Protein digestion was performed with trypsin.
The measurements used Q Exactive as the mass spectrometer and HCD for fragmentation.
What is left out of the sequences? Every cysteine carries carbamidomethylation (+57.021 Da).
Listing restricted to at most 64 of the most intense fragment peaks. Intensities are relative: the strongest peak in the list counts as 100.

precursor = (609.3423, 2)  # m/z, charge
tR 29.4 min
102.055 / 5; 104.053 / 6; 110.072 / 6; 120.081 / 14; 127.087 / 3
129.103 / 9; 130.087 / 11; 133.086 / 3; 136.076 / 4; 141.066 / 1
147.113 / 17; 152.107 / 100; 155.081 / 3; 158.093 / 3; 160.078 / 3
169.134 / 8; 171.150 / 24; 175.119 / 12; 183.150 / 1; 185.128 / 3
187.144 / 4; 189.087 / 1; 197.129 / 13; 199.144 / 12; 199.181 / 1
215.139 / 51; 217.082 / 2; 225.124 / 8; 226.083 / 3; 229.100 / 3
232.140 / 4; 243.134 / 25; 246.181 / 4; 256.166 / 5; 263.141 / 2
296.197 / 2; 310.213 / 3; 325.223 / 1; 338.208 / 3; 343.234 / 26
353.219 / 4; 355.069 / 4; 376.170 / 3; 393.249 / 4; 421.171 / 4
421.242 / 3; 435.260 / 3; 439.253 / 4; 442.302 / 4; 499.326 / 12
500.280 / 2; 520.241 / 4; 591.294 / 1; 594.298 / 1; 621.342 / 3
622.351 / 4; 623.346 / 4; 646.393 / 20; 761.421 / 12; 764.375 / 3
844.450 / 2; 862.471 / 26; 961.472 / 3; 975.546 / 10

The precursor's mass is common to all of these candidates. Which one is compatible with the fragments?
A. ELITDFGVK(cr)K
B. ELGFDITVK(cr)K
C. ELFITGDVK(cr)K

A, sequence ELITDFGVK(cr)K.

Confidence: confident, 99%
Peaks accounted for:
a1: 102.055
imm(F): 120.081
y1-H2O: 129.103
y1-NH3: 130.087
y1: 147.113
internal TD-CO: 189.087
a2: 215.139
internal TD: 217.082
b2-H2O: 225.124
b2: 243.134
internal VK(cr): 296.197
y2-H2O: 325.223
b3-H2O: 338.208
y2: 343.234
internal GVK(cr): 353.219
internal TDFG: 421.171
b4-H2O: 439.253
y3: 442.302
y4: 499.326
y5: 646.393
y6: 761.421
y7-H2O: 844.450
y7: 862.471
y8: 975.546